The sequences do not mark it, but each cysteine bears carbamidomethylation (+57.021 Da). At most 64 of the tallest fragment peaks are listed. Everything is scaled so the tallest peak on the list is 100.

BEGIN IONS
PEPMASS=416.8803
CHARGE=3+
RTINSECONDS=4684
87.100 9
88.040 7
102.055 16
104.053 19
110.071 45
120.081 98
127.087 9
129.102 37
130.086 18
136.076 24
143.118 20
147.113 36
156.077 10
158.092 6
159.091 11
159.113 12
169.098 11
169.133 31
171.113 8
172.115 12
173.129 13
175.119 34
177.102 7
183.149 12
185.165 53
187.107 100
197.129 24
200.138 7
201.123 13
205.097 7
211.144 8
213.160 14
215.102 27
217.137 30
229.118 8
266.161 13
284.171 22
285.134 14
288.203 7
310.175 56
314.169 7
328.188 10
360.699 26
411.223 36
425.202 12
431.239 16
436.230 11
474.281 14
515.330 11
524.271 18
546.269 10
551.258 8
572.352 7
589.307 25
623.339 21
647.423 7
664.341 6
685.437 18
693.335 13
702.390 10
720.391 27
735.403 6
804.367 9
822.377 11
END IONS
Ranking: {"LVDVEFDFHK": "very strong"}
Mods: none
Theoretical neutral mass: 1247.6186 Da
Mass error: +0.3 ppm
Share of listed intensity explained: 39%
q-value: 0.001
Observed mass: 1247.619 Da
Stretches of unproven order: L1-V2
Peak annotations:
* 147.113 = y1
* 284.171 = y2
* 431.239 = y3
* 546.269 = y4
* 693.335 = y5
* 822.377 = y6
* 213.160 = b2
* 328.188 = b3
* 129.102 = y1-H2O
* 130.086 = y1-NH3
* 266.161 = y2-H2O
* 804.367 = y6-H2O
* 310.175 = b3-H2O
* 185.165 = a2
* 314.169 = internal VDV
* 88.040 = imm D
* 102.055 = imm E
* 110.071 = imm H
* 120.081 = imm F

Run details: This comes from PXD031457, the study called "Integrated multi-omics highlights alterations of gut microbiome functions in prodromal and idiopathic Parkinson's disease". Experimental condition: organism: human gut metagenome; material: feces. Digestion: trypsin. Measured on Q Exactive HF.